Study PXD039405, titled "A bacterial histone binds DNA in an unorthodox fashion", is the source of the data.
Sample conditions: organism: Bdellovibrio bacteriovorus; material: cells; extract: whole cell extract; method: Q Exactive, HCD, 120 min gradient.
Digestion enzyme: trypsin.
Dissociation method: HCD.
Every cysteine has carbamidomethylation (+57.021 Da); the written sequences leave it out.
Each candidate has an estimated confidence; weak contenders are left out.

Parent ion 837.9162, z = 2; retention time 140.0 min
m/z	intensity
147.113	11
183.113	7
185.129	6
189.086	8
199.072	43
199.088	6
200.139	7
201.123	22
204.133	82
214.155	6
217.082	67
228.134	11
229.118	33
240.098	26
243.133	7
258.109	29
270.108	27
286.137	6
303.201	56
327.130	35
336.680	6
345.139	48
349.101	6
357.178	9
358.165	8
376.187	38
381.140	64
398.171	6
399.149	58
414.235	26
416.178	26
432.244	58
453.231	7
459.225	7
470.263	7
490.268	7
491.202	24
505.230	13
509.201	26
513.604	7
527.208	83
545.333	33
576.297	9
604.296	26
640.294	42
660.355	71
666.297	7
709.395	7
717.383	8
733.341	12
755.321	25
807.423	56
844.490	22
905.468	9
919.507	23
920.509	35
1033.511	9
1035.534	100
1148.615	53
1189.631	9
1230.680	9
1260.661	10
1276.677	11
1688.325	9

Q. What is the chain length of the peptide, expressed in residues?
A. Its length is 15 residues.

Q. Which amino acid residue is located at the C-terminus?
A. K, that is, lysine.

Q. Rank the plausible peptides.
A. [Gln->pyro-Glu]-QASEQIDLFDIEVGK (high)

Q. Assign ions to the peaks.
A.
147.113,y1
189.086,internal SE-CO
199.072,internal SE-H2O
201.123,internal ID-CO
204.133,y2
217.082,internal SE
229.118,internal ID
240.098,internal EQ-H2O
243.133,internal IE
258.109,internal EQ
270.108,b3
286.137,internal EVG
303.201,y3
327.130,internal SEQ-H2O
345.139,internal SEQ
357.178,internal QID
376.187,internal DLF
381.140,b4-H2O
399.149,b4
414.235,y4-H2O
416.178,internal ASEQ
432.244,y4
470.263,internal QIDL
505.230,internal FDIE
509.201,b5-H2O
527.208,b5
545.333,y5
640.294,b6
660.355,y6
755.321,b7
807.423,y7
920.509,y8
1035.534,y9
1148.615,y10
1276.677,y11

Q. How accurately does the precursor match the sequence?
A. The theoretical m/z is 837.9147, which gives an error of +1.8 ppm.